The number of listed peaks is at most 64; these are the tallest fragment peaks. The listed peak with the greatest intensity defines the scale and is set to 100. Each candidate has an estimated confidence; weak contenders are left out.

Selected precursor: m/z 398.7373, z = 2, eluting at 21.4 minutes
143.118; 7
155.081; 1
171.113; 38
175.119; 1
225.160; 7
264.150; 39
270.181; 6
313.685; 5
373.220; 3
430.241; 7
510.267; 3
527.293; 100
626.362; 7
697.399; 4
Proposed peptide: VAVPGPTR
Probability correct: 99%
Alternative assignments: nothing close
Error: -0.3 ppm
Neutral mass: 795.460 Da
Stretches of unproven order: P6-T7
Annotated peaks: 143.118 a2, 155.081 int(PG), 171.113 b2, 175.119 y1, 264.150 y5 2+, 270.181 b3, 313.685 y6 2+, 373.220 y3, 430.241 y4, 510.267 y5-NH3, 527.293 y5, 626.362 y6, 697.399 y7

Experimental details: Experimental condition: run type: standard. For these spectra the fragmentation method was HCD. No biological sample was used; the peptides were synthesised.